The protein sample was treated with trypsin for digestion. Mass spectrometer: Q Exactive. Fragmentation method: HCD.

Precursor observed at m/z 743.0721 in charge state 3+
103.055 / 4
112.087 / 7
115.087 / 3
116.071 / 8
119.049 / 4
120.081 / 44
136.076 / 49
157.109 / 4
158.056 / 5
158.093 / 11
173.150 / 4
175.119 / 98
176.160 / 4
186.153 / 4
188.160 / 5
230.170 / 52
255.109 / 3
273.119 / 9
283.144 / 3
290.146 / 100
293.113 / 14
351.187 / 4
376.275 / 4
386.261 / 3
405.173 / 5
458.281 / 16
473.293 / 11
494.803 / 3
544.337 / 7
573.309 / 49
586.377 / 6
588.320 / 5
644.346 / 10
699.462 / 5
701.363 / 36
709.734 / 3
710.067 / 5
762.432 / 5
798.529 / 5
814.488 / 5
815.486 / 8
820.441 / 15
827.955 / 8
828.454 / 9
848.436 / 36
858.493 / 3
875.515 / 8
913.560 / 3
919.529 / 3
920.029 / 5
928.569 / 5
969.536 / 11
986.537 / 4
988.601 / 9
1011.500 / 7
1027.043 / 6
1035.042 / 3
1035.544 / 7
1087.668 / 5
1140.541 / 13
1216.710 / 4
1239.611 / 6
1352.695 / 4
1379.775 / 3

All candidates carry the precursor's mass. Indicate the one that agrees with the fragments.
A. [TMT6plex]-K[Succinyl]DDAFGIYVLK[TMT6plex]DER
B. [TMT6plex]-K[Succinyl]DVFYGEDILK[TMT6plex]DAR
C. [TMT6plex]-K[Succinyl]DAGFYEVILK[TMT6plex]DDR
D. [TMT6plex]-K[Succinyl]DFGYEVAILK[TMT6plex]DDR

Chosen: C ([TMT6plex]-K[Succinyl]DAGFYEVILK[TMT6plex]DDR).

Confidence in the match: high, 90%
Identified fragments: Imm-R-NH3 = 112.087 | Imm-F = 120.081 | Imm-Y = 136.076 | y1-H2O = 157.109 | y1-NH3 = 158.093 | y1 = 175.119 | cleaved tag = 230.170 | y2-NH3 = 273.119 | y2 = 290.146 | YE internal = 293.113 | b4 2+ = 351.187 | y3 = 405.173 | b1 = 458.281 | K[TMT6plex]D internal = 473.293 | y6 2+ = 494.803 | y7 2+ = 544.337 | b2 = 573.309 | LK[TMT6plex]D internal = 586.377 | K[TMT6plex]DD internal = 588.320 | b3 = 644.346 | ILK[TMT6plex]D internal = 699.462 | b4 = 701.363 | y4 = 762.432 | a5 = 820.441 | y12 2+ = 827.955 | y12 2+ isotope = 828.454 | b5 = 848.436 | y5-NH3 = 858.493 | y5 = 875.515 | b12 2+ = 969.536 | y6 = 988.601 | b6 = 1011.500 | b13 2+ = 1027.043 | y7 = 1087.668 | b7 = 1140.541 | y8 = 1216.710 | b8 = 1239.611 | b9 = 1352.695 | y9 = 1379.775